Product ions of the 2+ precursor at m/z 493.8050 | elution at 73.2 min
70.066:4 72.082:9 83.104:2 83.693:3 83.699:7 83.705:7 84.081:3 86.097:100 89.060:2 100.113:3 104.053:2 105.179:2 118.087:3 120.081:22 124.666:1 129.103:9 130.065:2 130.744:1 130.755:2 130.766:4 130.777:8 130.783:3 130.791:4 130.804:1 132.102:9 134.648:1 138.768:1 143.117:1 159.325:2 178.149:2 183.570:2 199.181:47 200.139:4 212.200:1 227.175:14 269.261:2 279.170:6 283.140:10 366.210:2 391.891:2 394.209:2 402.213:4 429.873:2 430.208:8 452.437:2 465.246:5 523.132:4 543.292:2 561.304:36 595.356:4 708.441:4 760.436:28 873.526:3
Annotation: 132.102 y1+ +I; 279.170 y2+ +F; 561.304 y5+ +PGQ; 760.436 y7+ +AK; 873.526 y8+ +L; 227.175 b2+ +LL; 708.441 b7+; 199.181 a2+; 200.139 int(AK); 283.140 int(PGQ); 430.208 int(PGQF); 70.066 P immonium; 84.081 K-NH3 immonium; 86.097 L/I immonium; 120.081 F immonium
Likeliest peptide: LLAKPGQFI
Match probability: 0.98
Next best: -
Elemental formula: C48H79N11O11 | Precursor mass error: -0.6 ppm | Backbone bonds with an ion: 5 of 8 | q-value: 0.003 | Protein match: 6-phosphogluconate dehydrogenase, decarboxylating (PGD, P52209) | Residues: 457-465 | Taxon: Homo sapiens | Residues the ladder does not order: A3-K4, P5-Q7

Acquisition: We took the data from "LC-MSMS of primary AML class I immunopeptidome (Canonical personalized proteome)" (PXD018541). Origin (species): Homo sapiens. The sample: material: leukemic blasts; clinical group: acute myeloid leukemia; extract: MHC class I peptides. No protease was used to prepare these peptides. Run on Q Exactive HF.